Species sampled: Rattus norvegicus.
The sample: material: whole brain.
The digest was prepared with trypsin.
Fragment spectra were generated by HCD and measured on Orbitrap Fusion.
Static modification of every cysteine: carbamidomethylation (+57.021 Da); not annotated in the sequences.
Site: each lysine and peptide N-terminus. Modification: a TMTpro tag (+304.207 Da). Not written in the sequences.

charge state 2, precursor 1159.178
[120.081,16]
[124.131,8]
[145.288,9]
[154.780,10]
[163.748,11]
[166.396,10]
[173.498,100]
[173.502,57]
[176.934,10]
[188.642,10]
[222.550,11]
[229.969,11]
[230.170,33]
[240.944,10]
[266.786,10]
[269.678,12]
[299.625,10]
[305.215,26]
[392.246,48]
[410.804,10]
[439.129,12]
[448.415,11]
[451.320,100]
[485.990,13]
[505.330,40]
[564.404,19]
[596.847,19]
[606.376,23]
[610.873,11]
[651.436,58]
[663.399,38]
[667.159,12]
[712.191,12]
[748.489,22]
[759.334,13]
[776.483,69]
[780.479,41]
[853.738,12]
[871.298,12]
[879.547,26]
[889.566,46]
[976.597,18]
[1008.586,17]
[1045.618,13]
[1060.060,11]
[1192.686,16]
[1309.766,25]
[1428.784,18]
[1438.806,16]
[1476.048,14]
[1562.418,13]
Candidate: SLTGLLSSFVEVESIK
P(correct): 99%
Chemical formula: C93[13C]14H179N19[15N]4O32
Calculated mass: 2316.3438 Da
Share of listed intensity explained: 58%
Source protein: E3 ubiquitin-protein ligase UBR4 (Ubr4, Q2TL32)
Position in protein: 4251-4266
Species: Rattus norvegicus
Measured neutral mass: 2316.341 Da
Fragment annotation: 451.32 = y1, 564.40 = y2, 651.44 = y3, 780.48 = y4, 879.55 = y5, 1008.59 = y6, 1428.78 = y10, 392.25 = b1, 505.33 = b2, 606.38 = b3, 663.40 = b4, 776.48 = b5, 889.57 = b6, 976.60 = b7, 1309.77 = b10, 1438.81 = b11, 1045.62 = b8-18, 1192.69 = b9-18, 748.49 = a5, 120.08 = imm F, 305.22 = tag ion